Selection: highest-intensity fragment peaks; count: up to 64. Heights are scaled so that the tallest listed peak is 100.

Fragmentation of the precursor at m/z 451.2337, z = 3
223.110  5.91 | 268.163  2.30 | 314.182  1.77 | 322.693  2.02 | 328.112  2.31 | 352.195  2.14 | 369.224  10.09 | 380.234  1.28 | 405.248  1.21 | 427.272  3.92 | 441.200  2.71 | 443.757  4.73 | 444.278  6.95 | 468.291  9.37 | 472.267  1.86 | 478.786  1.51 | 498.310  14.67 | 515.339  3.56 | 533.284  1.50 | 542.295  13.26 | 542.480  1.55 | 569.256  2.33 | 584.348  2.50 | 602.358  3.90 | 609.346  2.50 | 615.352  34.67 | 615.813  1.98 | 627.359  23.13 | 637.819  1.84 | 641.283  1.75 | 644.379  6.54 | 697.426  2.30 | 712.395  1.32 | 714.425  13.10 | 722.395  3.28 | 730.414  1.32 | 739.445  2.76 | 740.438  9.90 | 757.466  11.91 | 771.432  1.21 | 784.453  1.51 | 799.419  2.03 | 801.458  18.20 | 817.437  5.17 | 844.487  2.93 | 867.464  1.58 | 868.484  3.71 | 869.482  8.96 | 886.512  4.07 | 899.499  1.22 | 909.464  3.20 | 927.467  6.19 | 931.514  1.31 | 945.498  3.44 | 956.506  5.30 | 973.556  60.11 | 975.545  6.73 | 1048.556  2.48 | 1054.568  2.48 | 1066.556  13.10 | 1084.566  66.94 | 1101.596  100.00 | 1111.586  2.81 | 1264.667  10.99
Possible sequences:
1) SYQSELEALRR (near certain, 99%)
PTMs: none; Elemental formula: C57H94N18O20; Calculated monoisotopic mass: 1350.6892 Da; Explained intensity: 65%; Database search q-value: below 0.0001; Organism: Homo sapiens; Precursor neutral mass: 1350.679 Da
Annotated peaks: y4 515.339; y5 +E 644.379; y5^2 322.693; y6 +L 757.466; y7 +E 886.512; y7^2 443.757; y8 +S 973.556; y9 +Q 1101.596; y10 +Y 1264.667; y3-NH3 427.272; y4-NH3 498.310; y5-NH3 627.359; y5-NH3^2 314.182; y6-H2O 739.445; y6-NH3 740.438; y7-H2O 868.484; y7-NH3 869.482; y8-NH3 956.506; y9-NH3 1084.566; y9-H2O^2 542.295; a2 223.110
Further peaks fit a co-eluting peptide: VSVFVPPR (2+, m/z 450.76): y3 369.224; y4 468.291; y6 714.425; y7 801.458

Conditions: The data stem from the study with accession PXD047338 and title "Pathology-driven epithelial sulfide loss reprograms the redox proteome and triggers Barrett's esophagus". In terms of species, the sample is from Homo sapiens. Conditions of this sample: material: esophageal biopsy. Digestion of the proteins employed trypsin. The experiment used timsTOF Pro 2 as its mass spectrometer.